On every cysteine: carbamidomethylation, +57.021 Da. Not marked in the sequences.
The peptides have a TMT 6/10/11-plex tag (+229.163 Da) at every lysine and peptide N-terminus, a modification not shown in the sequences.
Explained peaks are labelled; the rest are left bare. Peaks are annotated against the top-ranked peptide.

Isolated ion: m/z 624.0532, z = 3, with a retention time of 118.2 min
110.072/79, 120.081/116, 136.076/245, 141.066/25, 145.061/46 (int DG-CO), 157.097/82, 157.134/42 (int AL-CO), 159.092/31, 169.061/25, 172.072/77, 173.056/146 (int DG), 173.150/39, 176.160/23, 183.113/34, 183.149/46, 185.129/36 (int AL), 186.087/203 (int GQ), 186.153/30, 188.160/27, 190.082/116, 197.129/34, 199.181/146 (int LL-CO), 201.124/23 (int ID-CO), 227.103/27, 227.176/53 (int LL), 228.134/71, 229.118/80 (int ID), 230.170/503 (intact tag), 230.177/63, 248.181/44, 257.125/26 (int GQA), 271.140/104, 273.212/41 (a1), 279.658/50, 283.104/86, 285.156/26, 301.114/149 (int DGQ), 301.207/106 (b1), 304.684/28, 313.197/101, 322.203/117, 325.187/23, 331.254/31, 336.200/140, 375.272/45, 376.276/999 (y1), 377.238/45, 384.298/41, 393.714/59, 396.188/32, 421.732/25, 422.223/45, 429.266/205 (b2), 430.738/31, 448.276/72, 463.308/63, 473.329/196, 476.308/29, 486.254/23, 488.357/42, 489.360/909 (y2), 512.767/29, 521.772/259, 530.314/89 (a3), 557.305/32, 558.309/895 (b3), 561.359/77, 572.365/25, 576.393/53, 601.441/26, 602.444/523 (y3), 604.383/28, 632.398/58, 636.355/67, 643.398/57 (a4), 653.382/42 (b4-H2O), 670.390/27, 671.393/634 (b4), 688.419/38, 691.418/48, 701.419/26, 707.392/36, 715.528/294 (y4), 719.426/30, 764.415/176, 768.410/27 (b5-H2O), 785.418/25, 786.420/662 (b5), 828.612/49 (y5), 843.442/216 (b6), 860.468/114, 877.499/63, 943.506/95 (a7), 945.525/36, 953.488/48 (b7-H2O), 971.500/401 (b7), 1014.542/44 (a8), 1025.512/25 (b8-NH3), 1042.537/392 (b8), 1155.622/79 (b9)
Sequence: AQEIDGQALLLLK
ID confidence: 99%
PTMs: only the fixed ones; Formula: C79[13C]8H150N18[15N]2O24; Precursor mass error: +2.0 ppm; Matched intensity: 68%; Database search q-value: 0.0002; Order taken from the database: none

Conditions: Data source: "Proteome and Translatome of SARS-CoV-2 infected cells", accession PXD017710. The biological source of the sample is Homo sapiens. Sample details: run type: fraction series; material: cells; fraction: 5. Digestion protease: trypsin. How were the spectra acquired? On Q Exactive HF, using HCD.